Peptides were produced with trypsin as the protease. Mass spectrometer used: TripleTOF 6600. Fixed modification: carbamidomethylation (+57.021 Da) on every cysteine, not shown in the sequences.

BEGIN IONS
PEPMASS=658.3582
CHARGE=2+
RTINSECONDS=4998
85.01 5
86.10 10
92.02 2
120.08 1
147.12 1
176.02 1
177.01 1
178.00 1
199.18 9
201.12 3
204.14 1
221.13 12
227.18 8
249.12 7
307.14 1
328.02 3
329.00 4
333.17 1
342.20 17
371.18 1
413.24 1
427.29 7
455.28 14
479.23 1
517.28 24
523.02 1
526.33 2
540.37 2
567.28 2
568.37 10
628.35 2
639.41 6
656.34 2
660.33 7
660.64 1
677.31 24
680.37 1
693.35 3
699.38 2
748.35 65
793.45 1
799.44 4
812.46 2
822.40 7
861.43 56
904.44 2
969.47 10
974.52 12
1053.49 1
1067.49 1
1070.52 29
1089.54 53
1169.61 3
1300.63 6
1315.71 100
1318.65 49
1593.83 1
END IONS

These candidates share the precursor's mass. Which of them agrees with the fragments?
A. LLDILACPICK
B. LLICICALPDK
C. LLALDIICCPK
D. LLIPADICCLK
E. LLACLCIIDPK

A fits best.

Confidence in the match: very high
Identified fragments:
| m/z | ion |
|---|---|
| 86.10 | immonium L/I |
| 147.12 | y1+ |
| 199.18 | a2+ |
| 227.18 | b2+ |
| 307.14 | y2+ |
| 342.20 | b3+ |
| 371.18 | internal CPI |
| 413.24 | internal DILA |
| 427.29 | a4+ |
| 455.28 | b4+ |
| 517.28 | y4+ |
| 568.37 | b5+ |
| 639.41 | b6+ |
| 677.31 | y5+ |
| 748.35 | y6+ |
| 799.44 | b7+ |
| 861.43 | y7+ |
| 974.52 | y8+ |
| 1089.54 | y9+ |
| 1169.61 | b10+ |
| 1315.71 | precursor+ |